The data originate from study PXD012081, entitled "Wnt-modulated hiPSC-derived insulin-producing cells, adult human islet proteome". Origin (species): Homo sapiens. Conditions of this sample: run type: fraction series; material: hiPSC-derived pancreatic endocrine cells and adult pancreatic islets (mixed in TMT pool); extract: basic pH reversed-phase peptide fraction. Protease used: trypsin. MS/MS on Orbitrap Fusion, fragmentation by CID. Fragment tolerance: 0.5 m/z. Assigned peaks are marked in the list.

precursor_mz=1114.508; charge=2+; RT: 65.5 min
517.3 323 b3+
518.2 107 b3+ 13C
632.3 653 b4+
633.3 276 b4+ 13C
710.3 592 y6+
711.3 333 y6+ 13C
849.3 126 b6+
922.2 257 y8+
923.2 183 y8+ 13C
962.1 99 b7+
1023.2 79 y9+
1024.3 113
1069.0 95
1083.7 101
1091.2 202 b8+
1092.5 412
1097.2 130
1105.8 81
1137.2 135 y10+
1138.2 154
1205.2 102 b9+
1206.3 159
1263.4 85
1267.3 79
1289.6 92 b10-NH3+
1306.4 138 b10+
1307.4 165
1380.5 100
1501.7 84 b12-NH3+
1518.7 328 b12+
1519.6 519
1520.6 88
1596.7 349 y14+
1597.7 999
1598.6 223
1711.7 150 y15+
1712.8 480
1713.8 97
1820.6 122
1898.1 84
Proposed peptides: {"(tmt)-TADDGC(cam)LENTPDTAEFSR": 0.99}
Modified residues: a TMT 6/10/11-plex tag on the N-terminus and carbamidomethylation on C6
Backbone bonds with an ion: 8 of 17
Protein: Neuroendocrine protein 7B2 (SCG5, P05408)
Measured neutral mass: 2227.001 Da
Residues the ladder does not order: T1-D3, G5-C6, P11-D12, T13-R18